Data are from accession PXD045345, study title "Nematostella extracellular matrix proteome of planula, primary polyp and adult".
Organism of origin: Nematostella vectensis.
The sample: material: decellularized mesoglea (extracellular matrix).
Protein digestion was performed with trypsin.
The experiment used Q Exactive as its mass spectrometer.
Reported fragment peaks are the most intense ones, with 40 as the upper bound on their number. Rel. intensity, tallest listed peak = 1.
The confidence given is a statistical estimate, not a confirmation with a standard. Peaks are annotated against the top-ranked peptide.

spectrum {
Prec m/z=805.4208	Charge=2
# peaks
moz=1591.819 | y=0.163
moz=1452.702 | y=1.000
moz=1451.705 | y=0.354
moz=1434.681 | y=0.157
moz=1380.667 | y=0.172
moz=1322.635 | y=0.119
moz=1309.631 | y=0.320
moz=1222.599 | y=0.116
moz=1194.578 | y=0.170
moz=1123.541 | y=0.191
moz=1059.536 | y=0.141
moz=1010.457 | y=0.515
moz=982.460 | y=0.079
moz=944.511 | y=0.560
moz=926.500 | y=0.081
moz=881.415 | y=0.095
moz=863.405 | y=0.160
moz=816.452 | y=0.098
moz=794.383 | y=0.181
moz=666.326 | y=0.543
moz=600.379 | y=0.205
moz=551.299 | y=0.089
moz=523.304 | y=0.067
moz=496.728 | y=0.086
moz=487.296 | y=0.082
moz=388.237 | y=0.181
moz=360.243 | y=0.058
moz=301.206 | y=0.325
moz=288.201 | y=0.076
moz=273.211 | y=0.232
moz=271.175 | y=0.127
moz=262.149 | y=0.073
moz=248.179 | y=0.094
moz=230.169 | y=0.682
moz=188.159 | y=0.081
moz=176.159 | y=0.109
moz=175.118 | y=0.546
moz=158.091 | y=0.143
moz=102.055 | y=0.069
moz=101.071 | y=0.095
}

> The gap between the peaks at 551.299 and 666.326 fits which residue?
A residue mass of 115.027, that of aspartate (D), matches the observed gap of 115.027.

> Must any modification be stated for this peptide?
Yep: a TMT 6/10/11-plex tag on the N-terminus.

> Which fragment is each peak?
ion	m/z
immonium Q	101.071
immonium E	102.055
y(1)-NH3	158.091
y(1)	175.118
tag ion	230.169
y(2)-NH3	271.175
a(1)	273.211
y(2)	288.201
b(1)	301.206
a(2)	360.243
b(2)	388.237
y(4)	487.296
a(3)	523.304
b(3)	551.299
y(5)	600.379
b(4)	666.326
b(5)	794.383
y(7)	816.452
b(6)-H2O	863.405
b(6)	881.415
y(8)-H2O	926.500
y(8)	944.511
a(7)	982.460
b(7)	1010.457
y(9)	1059.536
b(8)	1123.541
b(9)	1194.578
y(10)	1222.599
y(11)	1309.631
b(10)	1322.635

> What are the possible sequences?
(tmt)-ASYDQSEIAQLR (99%)

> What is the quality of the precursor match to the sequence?
Compared with the calculated m/z (805.4228), the error amounts to -2.5 ppm.

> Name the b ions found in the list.
b1, b2, b3, b4, b5, b6, b7, b8, b9 and b10.

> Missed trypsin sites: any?
Zero.